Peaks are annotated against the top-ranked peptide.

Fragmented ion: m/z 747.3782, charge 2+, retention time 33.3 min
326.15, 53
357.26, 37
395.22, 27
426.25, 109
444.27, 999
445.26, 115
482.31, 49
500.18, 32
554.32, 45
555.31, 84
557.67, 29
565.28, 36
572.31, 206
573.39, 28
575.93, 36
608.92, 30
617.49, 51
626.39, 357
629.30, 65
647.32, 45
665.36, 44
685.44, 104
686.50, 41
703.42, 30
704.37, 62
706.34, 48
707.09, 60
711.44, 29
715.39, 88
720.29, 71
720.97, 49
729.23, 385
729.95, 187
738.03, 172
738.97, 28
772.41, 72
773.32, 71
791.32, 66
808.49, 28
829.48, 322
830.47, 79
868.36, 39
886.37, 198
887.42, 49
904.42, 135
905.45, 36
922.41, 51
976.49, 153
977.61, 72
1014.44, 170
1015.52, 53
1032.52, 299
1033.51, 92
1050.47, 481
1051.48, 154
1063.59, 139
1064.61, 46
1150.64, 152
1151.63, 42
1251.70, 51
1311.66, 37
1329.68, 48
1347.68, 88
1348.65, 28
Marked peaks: y(4) 444.27 | y(5) 572.31 | y(6) 685.44 | y(7) 772.41 | y(8) 829.48 | y(9) 976.49 | y(10) 1063.59 | y(11) 1150.64 | y(11)++ 575.93 | y(12) 1251.70 | y(12)++ 626.39 | b(6) 665.36 | b(9) 922.41 | b(10) 1050.47 | b(13) 1347.68 | y(4)-H2O 426.25 | y(5)-H2O 554.32 | y(5)-NH3 555.31 | b(3)-H2O 326.15 | b(5)-H2O 500.18 | b(6)-H2O 647.32 | b(7)-H2O 704.37 | b(8)-H2O 791.32 | b(9)-H2O 904.42 | b(10)-H2O 1032.52 | b(13)-H2O 1329.68 | y(4) iso1 445.26 | y(5) iso1 573.39 | y(6) iso1 686.50 | y(8) iso1 830.47 | b(9)-H2O iso1 905.45 | y(9) iso1 977.61 | b(10)-H2O iso1 1033.51 | b(10) iso1 1051.48 | y(10) iso1 1064.61 | y(11) iso1 1151.63 | b(13) iso1 1348.65
Plausible peptides:
  ELTSSM[Oxidation]GSLQPTVK	99%
Modifications: oxidation on M6 | Calculated mass: 1492.7443 Da | Cleavages seen: 10 of 13 | Species: Clostridioides difficile | Neutral mass: 1492.742 Da

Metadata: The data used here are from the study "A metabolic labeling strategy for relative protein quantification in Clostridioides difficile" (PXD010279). Material from Clostridioides difficile 630 was analysed. Sample conditions: strain: 630Δerm; material: cells; extract: cytosolic protein fraction; medium: brain heart infusion (BHI) complex medium; time: late exponential phase; internal standard: 15N-labelled cells grown on 15N-CDCM. Protein digestion was performed with trypsin. Mass spectrometer LTQ Orbitrap Velos, fragmentation CID. Fragment tolerance: 0.5 m/z.